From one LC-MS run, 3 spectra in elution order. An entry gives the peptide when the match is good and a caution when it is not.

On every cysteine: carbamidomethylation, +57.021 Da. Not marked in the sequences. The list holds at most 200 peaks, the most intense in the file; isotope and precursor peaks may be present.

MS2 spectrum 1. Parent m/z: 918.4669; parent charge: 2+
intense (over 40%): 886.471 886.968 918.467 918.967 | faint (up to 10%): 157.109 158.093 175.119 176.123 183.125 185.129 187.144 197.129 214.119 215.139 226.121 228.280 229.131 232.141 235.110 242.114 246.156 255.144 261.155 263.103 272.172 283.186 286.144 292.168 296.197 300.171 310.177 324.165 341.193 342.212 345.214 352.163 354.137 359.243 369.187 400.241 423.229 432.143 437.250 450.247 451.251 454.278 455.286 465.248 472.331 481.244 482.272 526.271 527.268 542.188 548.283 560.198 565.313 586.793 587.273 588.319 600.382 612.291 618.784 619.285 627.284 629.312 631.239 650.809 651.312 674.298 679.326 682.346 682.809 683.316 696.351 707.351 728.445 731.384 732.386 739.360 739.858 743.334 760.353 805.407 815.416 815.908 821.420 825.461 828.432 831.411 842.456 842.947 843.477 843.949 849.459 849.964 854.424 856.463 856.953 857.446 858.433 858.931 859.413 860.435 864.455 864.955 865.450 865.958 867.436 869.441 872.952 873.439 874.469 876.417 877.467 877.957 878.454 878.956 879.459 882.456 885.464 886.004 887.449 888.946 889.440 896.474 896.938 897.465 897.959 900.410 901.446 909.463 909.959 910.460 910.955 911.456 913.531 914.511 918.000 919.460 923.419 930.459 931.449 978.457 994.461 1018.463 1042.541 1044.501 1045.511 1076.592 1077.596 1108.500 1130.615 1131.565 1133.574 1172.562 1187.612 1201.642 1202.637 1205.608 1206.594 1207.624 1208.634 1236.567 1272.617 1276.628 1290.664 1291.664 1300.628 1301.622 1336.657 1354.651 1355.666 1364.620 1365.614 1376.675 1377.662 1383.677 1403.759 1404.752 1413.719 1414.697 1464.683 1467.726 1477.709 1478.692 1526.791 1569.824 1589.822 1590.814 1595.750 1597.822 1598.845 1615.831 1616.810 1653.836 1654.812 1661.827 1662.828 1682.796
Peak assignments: precursor++ at 918.467; precursor-CH4SO++ at 886.471; precursor-CH4SO++ isotope at 886.968; precursor++ isotope at 918.967; y1 at 175.119; precursor-H2O++ isotope at 909.959; a4 at 454.278; precursor-H2O++ at 909.463; precursor-H2O++ 3rd isotope at 910.955; y11-CH4SO at 1290.664; b1 at 183.125; y8 at 913.531; y10 at 1207.624; b3-NH3 at 352.163; precursor-H2O++ 2nd isotope at 910.460; y9 at 1076.592; y14-CH4SO at 1589.822; y14-CH4SO isotope at 1590.814; b14-CH4SO at 1597.822; b3 at 369.187; y2 at 246.156; y10 isotope at 1208.634; y11-CH4SO isotope at 1291.664; y14 at 1653.836; b11++ at 682.809; b10++ at 618.784; a4 isotope at 455.286; b5-NH3 at 612.291; y9 isotope at 1077.596; y2-NH3 at 229.131; b7 at 923.419; y1-NH3 at 158.093; y11 at 1354.651; b9 at 1108.500; b14 at 1661.827; y3-NH3 at 342.212; b12++ at 739.360; y3 at 359.243; b4-NH3 at 465.248; b7-CH4SO at 859.413; b8 at 994.461; a3 at 341.193; b14 isotope at 1662.828; b10 at 1236.567; y5 at 600.382; b11++ isotope at 683.316; b6-CH4SO at 696.351; b6 at 760.353; b12++ isotope at 739.858; b11 at 1364.620; y6 at 728.445; y7-NH3 at 825.461; b9-CH4SO at 1044.501; b12 at 1477.709; y11 isotope at 1355.666; b11-NH3++ at 674.298; b8-CH4SO at 930.459; b13-CH4SO at 1526.791; y1-H2O at 157.109; b4 at 482.272; y4 at 472.331; b14++ at 831.411; b11 isotope at 1365.614; y1 isotope at 176.123; b10++ isotope at 619.285; y12 at 1467.726; b6-NH3 at 743.334; b5 at 629.312; b5-CH4SO at 565.313; b9-CH4SO isotope at 1045.511
ID: [Delta:H(2)C(2)]-RGEIM[Oxidation]MYANQQLLAR [long shot, 35%]

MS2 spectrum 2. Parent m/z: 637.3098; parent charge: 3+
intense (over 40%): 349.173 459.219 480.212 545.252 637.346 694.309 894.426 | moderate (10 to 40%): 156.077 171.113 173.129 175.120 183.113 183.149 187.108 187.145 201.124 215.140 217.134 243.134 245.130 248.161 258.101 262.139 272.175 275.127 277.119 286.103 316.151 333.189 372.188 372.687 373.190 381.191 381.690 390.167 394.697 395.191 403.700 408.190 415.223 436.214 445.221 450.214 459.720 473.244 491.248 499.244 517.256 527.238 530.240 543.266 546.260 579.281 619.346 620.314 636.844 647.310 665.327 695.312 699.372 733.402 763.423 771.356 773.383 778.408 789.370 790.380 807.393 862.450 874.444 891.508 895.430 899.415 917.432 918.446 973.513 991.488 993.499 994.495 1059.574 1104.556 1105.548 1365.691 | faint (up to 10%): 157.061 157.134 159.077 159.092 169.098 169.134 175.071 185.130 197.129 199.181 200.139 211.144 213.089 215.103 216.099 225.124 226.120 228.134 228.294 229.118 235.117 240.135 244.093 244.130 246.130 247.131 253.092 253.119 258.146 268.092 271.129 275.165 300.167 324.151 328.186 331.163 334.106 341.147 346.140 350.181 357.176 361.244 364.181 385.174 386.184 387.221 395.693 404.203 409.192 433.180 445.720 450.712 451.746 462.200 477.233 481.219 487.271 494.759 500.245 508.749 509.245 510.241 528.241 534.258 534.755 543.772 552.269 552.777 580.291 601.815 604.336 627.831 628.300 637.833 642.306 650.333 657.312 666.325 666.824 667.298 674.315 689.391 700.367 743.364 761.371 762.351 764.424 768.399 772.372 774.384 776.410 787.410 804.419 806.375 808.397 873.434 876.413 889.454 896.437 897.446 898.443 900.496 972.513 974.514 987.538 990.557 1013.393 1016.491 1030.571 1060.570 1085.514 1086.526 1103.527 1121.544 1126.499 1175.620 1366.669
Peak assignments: y8 at 894.426; y6 at 694.309; b4 at 545.252; b7++ at 459.219; y3 at 349.173; y4 at 480.212; y9 at 993.499; y5 at 579.281; y7 at 807.393; b6 at 789.370; y8 isotope at 895.430; int. SID at 316.151; b7-H2O++ at 450.214; b4-H2O at 527.238; b7 at 917.432; y2 at 262.139; b7++ isotope at 459.720; b4 isotope at 546.260; b9-H2O++ at 543.266; y6 isotope at 695.312; b6++ at 395.191; y9 isotope at 994.495; b7-H2O at 899.415; b6-H2O at 771.356; b6 isotope at 790.380; y12 at 1365.691; b9++ at 552.269; b4-H2O isotope at 528.241; b7-H2O++ isotope at 450.712; b9-H2O++ isotope at 543.772; y13-NH3++ at 743.364; y7 isotope at 808.397; y10 at 1121.544; b9-H2O at 1085.514; y4 isotope at 481.219; b11-H2O++ at 657.312; b13-H2O++ at 772.372; b9-H2O isotope at 1086.526; y8-H2O at 876.413; int. IDV at 328.186; b9 at 1103.527; y4-H2O at 462.200; int. DVM at 346.140; int. MSD at 334.106; b8 at 1016.491; b5 at 642.306; y3-H2O at 331.163; b6-H2O++ at 386.184; b6++ isotope at 395.693; b8++ at 508.749; y8 2nd isotope at 896.437; y2-H2O at 244.130
ID: [Carbamyl]-LNHHPFQVSIDVMSDK [very likely, 85%]
Precursor error: -4.0 ppm

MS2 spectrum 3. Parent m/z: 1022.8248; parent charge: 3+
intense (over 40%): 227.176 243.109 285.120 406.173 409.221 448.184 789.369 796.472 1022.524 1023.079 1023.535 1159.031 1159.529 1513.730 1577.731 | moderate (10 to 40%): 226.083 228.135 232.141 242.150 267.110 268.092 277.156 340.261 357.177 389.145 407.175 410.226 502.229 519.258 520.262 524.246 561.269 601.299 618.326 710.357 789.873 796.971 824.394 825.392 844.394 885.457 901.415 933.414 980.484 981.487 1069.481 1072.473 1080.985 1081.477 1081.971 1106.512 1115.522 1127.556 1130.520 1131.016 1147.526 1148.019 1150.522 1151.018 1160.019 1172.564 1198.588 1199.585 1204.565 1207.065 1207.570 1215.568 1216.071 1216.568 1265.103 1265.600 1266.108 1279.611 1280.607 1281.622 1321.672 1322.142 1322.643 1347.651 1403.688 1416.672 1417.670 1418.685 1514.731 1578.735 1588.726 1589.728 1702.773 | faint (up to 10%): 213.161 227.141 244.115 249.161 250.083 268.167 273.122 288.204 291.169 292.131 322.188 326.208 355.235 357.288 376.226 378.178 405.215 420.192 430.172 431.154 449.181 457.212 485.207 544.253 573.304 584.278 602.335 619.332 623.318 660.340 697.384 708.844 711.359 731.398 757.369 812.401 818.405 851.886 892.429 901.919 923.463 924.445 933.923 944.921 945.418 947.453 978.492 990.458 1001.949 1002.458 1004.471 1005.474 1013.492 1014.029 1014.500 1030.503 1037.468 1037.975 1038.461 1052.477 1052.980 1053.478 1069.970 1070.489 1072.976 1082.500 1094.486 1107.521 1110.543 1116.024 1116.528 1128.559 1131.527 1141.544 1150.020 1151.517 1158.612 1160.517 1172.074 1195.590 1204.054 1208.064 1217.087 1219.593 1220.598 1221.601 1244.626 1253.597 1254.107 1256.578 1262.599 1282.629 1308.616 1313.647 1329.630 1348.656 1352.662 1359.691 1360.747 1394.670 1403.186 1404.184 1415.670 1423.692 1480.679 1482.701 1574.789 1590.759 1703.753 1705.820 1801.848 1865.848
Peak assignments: y3 at 409.221; b3 at 448.184; b2 at 285.120; y9 at 980.484; y6 at 710.357; b2-H2O at 267.110; y7 at 824.394; b4 at 561.269; y11 at 1198.588; y4 at 524.246; y10 at 1127.556; y22++ at 1147.526; y3 isotope at 410.226; y9 isotope at 981.487; y17-CH4SO++ at 901.415; y12-CH4SO at 1281.622; y20++ at 1069.481; y11 isotope at 1199.585; y23++ isotope at 1204.565; y17++ at 933.414; y13-CH4SO at 1418.685; y22-CH4SO++ at 1115.522; y22++ isotope at 1148.019; y7 isotope at 825.392; b2-NH3 at 268.092; y22-CH4SO++ isotope at 1116.024; y8 at 923.463; int. YLV at 376.226; b5 at 660.340; b3-H2O at 430.172; y17++ isotope at 933.923; y10 isotope at 1128.559; y17-CH4SO++ isotope at 901.919; b3-NH3 at 431.154; y23++ at 1204.054; y2 at 322.188; y6 isotope at 711.359; a3 at 420.192; y13 at 1482.701; y5 at 623.318; int. QYL at 405.215; y17 at 1865.848; y22-CH4SO++ 2nd isotope at 1116.528; y24-CH4SO++ at 1221.601; y24++ at 1253.597; b25++ at 1329.630; y24++ isotope at 1254.107; y10-NH3 at 1110.543; int. GTN at 273.122; y12-CH4SO isotope at 1282.629
ID: [Acetyl]-NQYLVLGVGTNPNGDHM[Oxidation]AFGVNSVDSFR [toss-up, 50%]

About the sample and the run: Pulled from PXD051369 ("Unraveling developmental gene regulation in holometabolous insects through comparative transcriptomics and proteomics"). Origin (species): Bombyx mori. Digest: trypsin. Setup: Orbitrap Exploris 480, HCD.